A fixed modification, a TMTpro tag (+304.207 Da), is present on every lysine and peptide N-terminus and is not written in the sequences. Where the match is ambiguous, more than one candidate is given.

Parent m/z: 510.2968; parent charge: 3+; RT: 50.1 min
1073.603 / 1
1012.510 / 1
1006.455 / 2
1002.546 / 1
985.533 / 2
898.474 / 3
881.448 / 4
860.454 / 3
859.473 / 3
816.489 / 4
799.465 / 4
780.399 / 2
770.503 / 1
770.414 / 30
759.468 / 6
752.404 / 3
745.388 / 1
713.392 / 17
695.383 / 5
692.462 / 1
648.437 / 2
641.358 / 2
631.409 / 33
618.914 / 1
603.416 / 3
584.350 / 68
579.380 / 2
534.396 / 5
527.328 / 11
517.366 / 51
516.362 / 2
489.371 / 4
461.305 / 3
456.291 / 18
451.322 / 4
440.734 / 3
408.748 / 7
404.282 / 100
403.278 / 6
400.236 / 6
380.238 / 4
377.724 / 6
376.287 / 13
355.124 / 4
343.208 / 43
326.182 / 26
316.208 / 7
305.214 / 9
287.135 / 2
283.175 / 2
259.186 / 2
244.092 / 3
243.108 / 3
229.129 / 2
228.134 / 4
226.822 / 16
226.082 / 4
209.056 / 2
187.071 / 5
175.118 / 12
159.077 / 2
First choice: VINQGEGAIPAR
Certainty: 0.99
Alternatives: none close
Chemical formula: C60[13C]7H114N18[15N]2O20
Error: -0.5 ppm
Share of listed intensity explained: 84%
Cleavages seen: 10 of 11
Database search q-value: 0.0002
Fragment assignments: 159.077 is internal GE-CO, 175.118 is y1, 187.071 is internal GE, 226.082 is internal GEG-H2O, 228.134 is internal IN, 229.129 is y2-NH3, 243.108 is internal NQ, 244.092 is internal GEG, 305.214 is whole tag, 326.182 is y3-NH3, 343.208 is y3, 376.287 is a1, 404.282 is b1, 440.734 is y9-H2O++, 456.291 is y4, 489.371 is a2, 517.366 is b2, 527.328 is y5, 584.350 is y6, 603.416 is a3, 631.409 is b3, 695.383 is y7-H2O, 713.392 is y7, 752.404 is y8-H2O, 759.468 is b4, 770.414 is y8, 799.465 is b5-NH3, 816.489 is b5, 881.448 is y9-NH3, 898.474 is y9, 985.533 is b7-NH3, 1002.546 is b7, 1012.510 is y10

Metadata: Digest: trypsin. The data come from Orbitrap Fusion Lumos.